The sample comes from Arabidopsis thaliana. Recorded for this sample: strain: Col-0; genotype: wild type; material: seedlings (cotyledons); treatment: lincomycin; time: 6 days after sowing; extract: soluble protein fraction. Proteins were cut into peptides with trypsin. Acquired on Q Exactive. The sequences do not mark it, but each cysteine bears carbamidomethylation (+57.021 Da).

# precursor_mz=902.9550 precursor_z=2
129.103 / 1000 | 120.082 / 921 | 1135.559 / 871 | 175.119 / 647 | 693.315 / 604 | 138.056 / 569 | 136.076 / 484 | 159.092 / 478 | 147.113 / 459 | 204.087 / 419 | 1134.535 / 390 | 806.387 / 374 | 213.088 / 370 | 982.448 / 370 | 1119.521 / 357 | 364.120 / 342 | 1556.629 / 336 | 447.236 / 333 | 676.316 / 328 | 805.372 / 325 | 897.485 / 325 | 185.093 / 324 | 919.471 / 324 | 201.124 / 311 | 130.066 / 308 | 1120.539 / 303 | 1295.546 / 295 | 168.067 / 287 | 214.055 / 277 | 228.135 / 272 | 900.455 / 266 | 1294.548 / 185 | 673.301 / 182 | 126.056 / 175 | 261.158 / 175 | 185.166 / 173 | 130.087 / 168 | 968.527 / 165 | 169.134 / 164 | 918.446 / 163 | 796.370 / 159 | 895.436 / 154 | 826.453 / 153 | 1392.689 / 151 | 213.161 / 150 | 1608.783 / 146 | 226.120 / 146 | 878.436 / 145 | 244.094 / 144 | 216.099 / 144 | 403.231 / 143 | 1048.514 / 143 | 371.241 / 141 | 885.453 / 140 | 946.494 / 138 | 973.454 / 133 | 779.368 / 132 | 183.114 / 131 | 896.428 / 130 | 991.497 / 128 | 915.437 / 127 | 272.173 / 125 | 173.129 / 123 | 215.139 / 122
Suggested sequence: VPSESGISELISTSNER
Estimated confidence: 99%
PTMs: none | Formula: C74H125N21O31 | Calculated monoisotopic mass: 1803.8850 Da | Precursor mass error: +5.8 ppm | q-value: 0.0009 | Precursor neutral mass: 1803.895 Da | Residues the ladder does not order: V1-P2, S3-E4, S5-I7, S12-E16
Fragment matches:
129.103 / 1000 (unknown) | 120.082 / 921 (unknown) | 1135.559 / 871 (y10) | 175.119 / 647 (y1) | 693.315 / 604 (y6) | 138.056 / 569 (unknown) | 136.076 / 484 (unknown) | 159.092 / 478 (unknown) | 147.113 / 459 (unknown) | 204.087 / 419 (unknown) | 1134.535 / 390 (unknown) | 806.387 / 374 (y7) | 213.088 / 370 (unknown) | 982.448 / 370 (unknown) | 1119.521 / 357 (unknown) | 364.120 / 342 (unknown) | 1556.629 / 336 (unknown) | 447.236 / 333 (unknown) | 676.316 / 328 (unknown) | 805.372 / 325 (unknown) | 897.485 / 325 (unknown) | 185.093 / 324 (unknown) | 919.471 / 324 (y8) | 201.124 / 311 (unknown) | 130.066 / 308 (unknown) | 1120.539 / 303 (unknown) | 1295.546 / 295 (unknown) | 168.067 / 287 (unknown) | 214.055 / 277 (unknown) | 228.135 / 272 (unknown) | 900.455 / 266 (unknown) | 1294.548 / 185 (unknown) | 673.301 / 182 (unknown) | 126.056 / 175 (unknown) | 261.158 / 175 (unknown) | 185.166 / 173 (unknown) | 130.087 / 168 (unknown) | 968.527 / 165 (unknown) | 169.134 / 164 (a2) | 918.446 / 163 (unknown) | 796.370 / 159 (y15-NH3(2+)) | 895.436 / 154 (unknown) | 826.453 / 153 (unknown) | 1392.689 / 151 (y13) | 213.161 / 150 (unknown) | 1608.783 / 146 (y15) | 226.120 / 146 (unknown) | 878.436 / 145 (unknown) | 244.094 / 144 (unknown) | 216.099 / 144 (unknown) | 403.231 / 143 (unknown) | 1048.514 / 143 (y9) | 371.241 / 141 (unknown) | 885.453 / 140 (unknown) | 946.494 / 138 (unknown) | 973.454 / 133 (unknown) | 779.368 / 132 (unknown) | 183.114 / 131 (unknown) | 896.428 / 130 (unknown) | 991.497 / 128 (unknown) | 915.437 / 127 (unknown) | 272.173 / 125 (unknown) | 173.129 / 123 (unknown) | 215.139 / 122 (unknown)